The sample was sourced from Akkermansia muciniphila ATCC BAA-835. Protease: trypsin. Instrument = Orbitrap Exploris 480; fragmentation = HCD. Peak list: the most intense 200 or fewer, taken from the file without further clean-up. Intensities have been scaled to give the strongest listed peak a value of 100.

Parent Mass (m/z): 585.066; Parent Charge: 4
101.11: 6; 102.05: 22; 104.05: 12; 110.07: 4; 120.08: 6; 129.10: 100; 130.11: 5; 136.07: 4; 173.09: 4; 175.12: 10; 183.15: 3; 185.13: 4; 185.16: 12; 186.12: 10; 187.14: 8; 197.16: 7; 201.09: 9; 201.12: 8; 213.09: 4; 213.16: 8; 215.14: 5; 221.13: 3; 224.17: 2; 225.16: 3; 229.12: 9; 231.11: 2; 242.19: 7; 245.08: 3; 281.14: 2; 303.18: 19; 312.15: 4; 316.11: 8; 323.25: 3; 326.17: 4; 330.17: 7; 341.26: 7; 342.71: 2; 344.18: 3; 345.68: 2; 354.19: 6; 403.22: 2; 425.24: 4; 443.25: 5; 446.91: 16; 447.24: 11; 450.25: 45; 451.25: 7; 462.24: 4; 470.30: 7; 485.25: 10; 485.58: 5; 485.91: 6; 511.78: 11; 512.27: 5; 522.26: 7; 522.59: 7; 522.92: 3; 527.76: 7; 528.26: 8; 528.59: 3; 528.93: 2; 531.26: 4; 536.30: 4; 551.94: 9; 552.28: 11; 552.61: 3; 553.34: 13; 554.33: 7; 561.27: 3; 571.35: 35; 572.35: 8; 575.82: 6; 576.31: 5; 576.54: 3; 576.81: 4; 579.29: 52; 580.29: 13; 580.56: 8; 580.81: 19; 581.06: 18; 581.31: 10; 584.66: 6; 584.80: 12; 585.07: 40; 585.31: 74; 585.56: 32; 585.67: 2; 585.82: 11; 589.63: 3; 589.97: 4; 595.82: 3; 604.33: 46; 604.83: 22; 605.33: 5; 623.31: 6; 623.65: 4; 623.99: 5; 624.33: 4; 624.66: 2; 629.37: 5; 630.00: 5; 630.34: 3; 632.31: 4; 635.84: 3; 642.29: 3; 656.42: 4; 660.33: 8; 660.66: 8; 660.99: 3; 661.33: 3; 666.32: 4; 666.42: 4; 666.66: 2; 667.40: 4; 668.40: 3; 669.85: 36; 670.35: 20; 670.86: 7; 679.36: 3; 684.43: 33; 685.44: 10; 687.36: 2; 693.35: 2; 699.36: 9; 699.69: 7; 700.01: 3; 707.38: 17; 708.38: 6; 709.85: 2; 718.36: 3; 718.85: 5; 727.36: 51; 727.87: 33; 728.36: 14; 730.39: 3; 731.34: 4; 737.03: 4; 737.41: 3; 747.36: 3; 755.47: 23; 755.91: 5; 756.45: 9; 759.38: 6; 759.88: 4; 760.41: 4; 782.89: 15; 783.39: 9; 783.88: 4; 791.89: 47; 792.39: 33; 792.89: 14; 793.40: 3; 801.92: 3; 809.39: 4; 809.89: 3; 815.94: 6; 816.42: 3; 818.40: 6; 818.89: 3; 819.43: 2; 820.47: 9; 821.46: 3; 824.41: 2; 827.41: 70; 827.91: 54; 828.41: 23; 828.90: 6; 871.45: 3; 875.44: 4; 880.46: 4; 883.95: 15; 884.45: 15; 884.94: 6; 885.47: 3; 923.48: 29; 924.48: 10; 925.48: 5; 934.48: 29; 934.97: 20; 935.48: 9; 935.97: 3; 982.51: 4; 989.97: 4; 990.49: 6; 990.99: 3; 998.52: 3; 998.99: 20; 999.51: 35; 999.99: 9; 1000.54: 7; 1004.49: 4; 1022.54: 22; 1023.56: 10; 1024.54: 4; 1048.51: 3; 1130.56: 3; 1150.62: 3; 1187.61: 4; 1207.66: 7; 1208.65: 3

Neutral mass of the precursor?
2336.235 Da, i.e. (m/z − 1.00728) × 4.

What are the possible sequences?
KLVETLAEDMGKVCLKEFGAR
P(correct): 0.99

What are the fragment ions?
a1 (101.11), immonium E (102.05), immonium M (104.05), immonium F (120.08), int(AE-CO) (173.09), y1 (175.12), int(LA) (185.13), int(LV-CO) (185.16), int(GK) (186.12), int(TL-CO) (187.14), int(AE) (201.09), int(VE-CO) (201.12), int(LV) (213.16), int(TL) (215.14), b2-H2O (224.17), b2-NH3 (225.16), int(VE) (229.12), b2 (242.19), int(ED) (245.08), y5-H2O^2 (281.14), y3 (303.18), int(VET-H2O) (312.15), int(AED) (316.11), b3-H2O (323.25), int(ETL-H2O) (326.17), int(VET) (330.17), b3 (341.26), b6^2 (342.71), int(ETL) (344.18), y6-NH3^2 (345.68), y6^2 (354.19), y11^3 (403.22), y12^3 (446.91), y12^3 iso1 (447.24), y4 (450.25), y4 iso1 (451.25), y8^2 (462.24), b4 (470.30), y13^3 (485.25), y9^2 (511.78), y14^3 (528.26), y14^3 iso1 (528.59), y14^3 iso2 (528.93), y15^3 (551.94), y15^3 iso1 (552.28), y15^3 iso2 (552.61), b5-H2O (553.34), y5-H2O (561.27), b5 (571.35), b5 iso1 (572.35), y10^2 (575.82), y5 (579.29), y5 iso1 (580.29), p-H2O^4 (580.56), p-NH3^4 (580.81), p-NH3^4 iso1 (581.06), p-NH3^4 iso2 (581.31), y16^3 (589.63), y16^3 iso1 (589.97), y11-NH3^2 (595.82), y11^2 (604.33), y11^2 iso1 (604.83), y17^3 (623.31), y17^3 iso1 (623.65), y17^3 iso2 (623.99), y17^3 iso3 (624.33), b17^3 (630.00), b17^3 iso1 (630.34), b6-H2O (666.42), b6-NH3 (667.40), b6-NH3 iso1 (668.40), y12^2 (669.85), y12^2 iso1 (670.35), y12^2 iso2 (670.86), b6 (684.43), b6 iso1 (685.44), y19^3 (699.36), y19^3 iso1 (699.69), y6 (707.38), y13-H2O^2 (718.36), y13-NH3^2 (718.85), y13^2 (727.36), y13^2 iso1 (727.87), b7 (755.47), y14-H2O^2 (782.89), y14-H2O^2 iso1 (783.39), y14^2 (791.89), y14^2 iso1 (792.39), y14^2 iso2 (792.89), y14^2 iso3 (793.40), b15^2 (815.94), y15-H2O^2 (818.40), y15-NH3^2 (818.89), y7 (820.47), y15^2 (827.41), y15^2 iso1 (827.91), y15^2 iso2 (828.41), b16-NH3^2 (871.45), y16-NH3^2 (875.44), y16^2 (883.95), y16^2 iso1 (884.45), y8 (923.48), y8 iso1 (924.48), y8 iso2 (925.48), y17^2 (934.48), y17^2 iso1 (934.97), y17^2 iso2 (935.48), b9-NH3 (982.51), y18-NH3^2 (990.49), y18-NH3^2 iso1 (990.99), y18^2 (998.99), y9 (1022.54), b10 (1130.56), b11 (1187.61), y11 (1207.66), y11 iso1 (1208.65)